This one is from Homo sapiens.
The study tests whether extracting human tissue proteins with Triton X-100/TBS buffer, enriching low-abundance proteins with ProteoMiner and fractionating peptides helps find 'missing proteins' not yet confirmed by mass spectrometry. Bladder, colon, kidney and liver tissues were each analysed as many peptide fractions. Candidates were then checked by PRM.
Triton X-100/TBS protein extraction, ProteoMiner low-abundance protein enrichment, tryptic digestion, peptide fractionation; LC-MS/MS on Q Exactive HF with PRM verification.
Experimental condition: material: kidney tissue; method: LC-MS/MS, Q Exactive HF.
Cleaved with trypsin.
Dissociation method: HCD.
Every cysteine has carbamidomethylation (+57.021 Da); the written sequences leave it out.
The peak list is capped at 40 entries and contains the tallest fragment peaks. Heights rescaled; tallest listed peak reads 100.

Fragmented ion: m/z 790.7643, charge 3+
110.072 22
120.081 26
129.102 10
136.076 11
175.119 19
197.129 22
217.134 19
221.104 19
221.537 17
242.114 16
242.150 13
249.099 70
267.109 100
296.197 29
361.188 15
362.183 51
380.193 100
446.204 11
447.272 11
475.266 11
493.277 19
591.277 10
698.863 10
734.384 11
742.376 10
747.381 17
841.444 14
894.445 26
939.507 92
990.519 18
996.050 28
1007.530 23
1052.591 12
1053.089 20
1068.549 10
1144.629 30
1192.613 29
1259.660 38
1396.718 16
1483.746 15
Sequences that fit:
1. EHIIPVVVSHN(deam)AQMWQLLVR 85%
Modified residues: deamidation on N11
Theoretical neutral mass: 2369.2678 Da
Precursor mass error: +1.4 ppm
Cleavages seen: 9 of 19
Source protein: Cadherin-16 (CDH16, O75309)
Taxon: Homo sapiens
Fragment assignments: immonium H = 110.072 | y1 = 175.119 | int PV = 197.129 | int QL = 242.150 | b2-H2O = 249.099 | b2 = 267.109 | int PVV = 296.197 | b3-H2O = 362.183 | b3 = 380.193 | b4-H2O = 475.266 | b4 = 493.277 | y11 2+ = 698.863 | y12 2+ = 742.376 | y14 2+ = 841.444 | y16 2+ = 939.507 | y17 2+ = 996.050 | y18 2+ = 1052.591 | y18 2+ 13C = 1053.089 | y9 = 1144.629 | y10 = 1259.660 | y11 = 1396.718 | y12 = 1483.746